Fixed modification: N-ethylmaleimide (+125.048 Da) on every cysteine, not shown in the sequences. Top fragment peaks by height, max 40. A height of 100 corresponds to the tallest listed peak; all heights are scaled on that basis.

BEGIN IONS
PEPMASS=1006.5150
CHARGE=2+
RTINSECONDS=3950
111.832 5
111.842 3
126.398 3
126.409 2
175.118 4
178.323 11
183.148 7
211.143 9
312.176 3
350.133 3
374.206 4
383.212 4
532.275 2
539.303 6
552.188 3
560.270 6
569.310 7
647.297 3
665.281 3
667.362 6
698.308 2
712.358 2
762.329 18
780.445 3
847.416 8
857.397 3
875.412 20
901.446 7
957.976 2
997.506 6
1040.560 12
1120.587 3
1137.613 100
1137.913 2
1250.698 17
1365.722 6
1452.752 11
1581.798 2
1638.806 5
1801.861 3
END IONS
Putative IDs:
  PLYGESDLPPYIQGVAHR, 0.99
Modified residues: none
Calculated mass: 2011.0163 Da
Error: -0.4 ppm
Explained intensity: 87%
Backbone bonds with an ion: 14 of 17
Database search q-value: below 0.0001
Observed mass: 2011.015 Da
Residues whose order the peaks leave open: P1-L2, P10-Y11, G14-V15
Ion assignments:
* 175.118 = y1
* 183.148 = a2
* 211.143 = b2
* 312.176 = y2
* 350.133 = int. YGE
* 374.206 = b3
* 383.212 = y3
* 532.275 = a5
* 539.303 = y5
* 560.270 = b5
* 569.310 = y10^2
* 647.297 = b6
* 667.362 = y6
* 762.329 = b7
* 780.445 = y7
* 847.416 = a8
* 857.397 = b8-H2O
* 875.412 = b8
* 901.446 = y16^2
* 997.506 = precursor-H2O^2
* 1040.560 = y9
* 1120.587 = y10-NH3
* 1137.613 = y10
* 1250.698 = y11
* 1365.722 = y12
* 1452.752 = y13
* 1581.798 = y14
* 1638.806 = y15

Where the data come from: Species in the dataset: Yarrowia lipolytica and Rhodotorula toruloides. Conditions of this sample: strain: IFO0880; material: cells; method: label-free data-dependent acquisition, Orbitrap Fusion Lumos. The proteins were cleaved with trypsin. Fragmentation mode: HCD.